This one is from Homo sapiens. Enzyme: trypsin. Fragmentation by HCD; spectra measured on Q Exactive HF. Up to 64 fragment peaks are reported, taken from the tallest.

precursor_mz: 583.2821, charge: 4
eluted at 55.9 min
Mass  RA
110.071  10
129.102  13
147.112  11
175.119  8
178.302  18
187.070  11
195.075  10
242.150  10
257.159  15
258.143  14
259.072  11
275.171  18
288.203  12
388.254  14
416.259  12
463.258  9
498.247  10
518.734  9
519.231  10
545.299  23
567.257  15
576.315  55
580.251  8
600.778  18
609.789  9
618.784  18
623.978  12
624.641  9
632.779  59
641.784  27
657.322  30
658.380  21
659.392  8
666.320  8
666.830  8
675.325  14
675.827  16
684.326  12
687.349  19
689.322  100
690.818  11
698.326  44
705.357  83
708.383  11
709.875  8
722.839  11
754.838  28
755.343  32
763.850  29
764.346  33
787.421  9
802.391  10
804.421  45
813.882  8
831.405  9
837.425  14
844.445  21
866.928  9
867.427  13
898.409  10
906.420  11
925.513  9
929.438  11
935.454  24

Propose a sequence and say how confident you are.
EM(+15.99)LAHGGGREPMLMVEGMLQK, 98%

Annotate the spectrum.
147.112  y1
275.171  y2
388.254  y3
576.315  y5
705.357  y6
804.421  y7
866.928  y16^2
623.978  y17^3
641.784  b12^2
698.326  b13^2
763.850  b14^2
906.420  b17^2
129.102  y1-18
257.159  y2-18
258.143  y2-17
687.349  y6-18
259.072  b2-18
580.251  b5-18
518.734  b10-18^2
519.231  b10-17^2
567.257  b11-18^2
632.779  b12-18^2
689.322  b13-18^2
754.838  b14-18^2
187.070  internal-EG
242.150  internal-LQ
110.071  imm H
755.343  b14-18^2 isotope
764.346  b14^2 isotope
867.427  y16^2 isotope

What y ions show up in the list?
y1, y2, y3, y5, y6, y7, y16 and y17.